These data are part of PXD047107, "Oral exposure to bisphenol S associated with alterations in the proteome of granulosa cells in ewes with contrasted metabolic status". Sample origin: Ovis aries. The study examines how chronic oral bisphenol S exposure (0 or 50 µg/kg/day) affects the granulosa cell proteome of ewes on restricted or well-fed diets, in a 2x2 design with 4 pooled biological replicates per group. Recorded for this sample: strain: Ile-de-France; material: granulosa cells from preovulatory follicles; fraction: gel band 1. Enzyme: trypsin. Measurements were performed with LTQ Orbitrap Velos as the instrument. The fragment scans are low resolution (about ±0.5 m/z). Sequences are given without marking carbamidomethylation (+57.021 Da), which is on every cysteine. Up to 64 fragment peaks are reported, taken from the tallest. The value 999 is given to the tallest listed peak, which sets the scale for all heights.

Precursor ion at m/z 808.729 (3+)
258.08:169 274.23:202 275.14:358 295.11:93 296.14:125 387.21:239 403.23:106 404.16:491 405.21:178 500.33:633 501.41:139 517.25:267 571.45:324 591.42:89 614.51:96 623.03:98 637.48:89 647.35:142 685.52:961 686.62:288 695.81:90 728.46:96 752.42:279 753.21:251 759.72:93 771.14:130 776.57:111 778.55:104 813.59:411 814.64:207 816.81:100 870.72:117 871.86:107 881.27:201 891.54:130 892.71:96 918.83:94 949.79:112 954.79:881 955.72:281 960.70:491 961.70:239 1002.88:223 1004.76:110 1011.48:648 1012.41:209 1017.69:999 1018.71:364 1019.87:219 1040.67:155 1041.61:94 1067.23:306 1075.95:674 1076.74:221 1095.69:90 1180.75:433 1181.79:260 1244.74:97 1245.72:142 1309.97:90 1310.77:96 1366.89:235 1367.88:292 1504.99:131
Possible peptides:
1. NCELFEKHGEYGFQNALIVR	firm, 99%
Modifications: only the fixed ones | Chemical formula: C108H162N30O32S | Theoretical neutral mass: 2423.1692 Da | Matched intensity: 70% | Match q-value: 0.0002 | Neutral mass: 2423.165 Da
Peaks accounted for: {"258.08": "b2-NH3", "274.23": "y2", "275.14": "b2", "387.21": "b3-NH3 or y3", "404.16": "b3", "405.21": "b3 M+1", "500.33": "y4", "501.41": "y4 M+1", "517.25": "b4", "571.45": "y5", "623.03": "b10++", "647.35": "b5-NH3", "685.52": "y6", "686.62": "y6 M+1", "752.42": "y13++", "813.59": "y7", "814.64": "y7 M+1", "816.81": "y14++", "870.72": "b14++", "881.27": "y15++", "954.79": "y16++", "960.70": "y8", "961.70": "y8 M+1", "1011.48": "y17++", "1017.69": "y9", "1018.71": "y9 M+1", "1075.95": "y18++ or b18++", "1180.75": "y10", "1181.79": "y10 M+1", "1244.74": "b10", "1366.89": "y12"}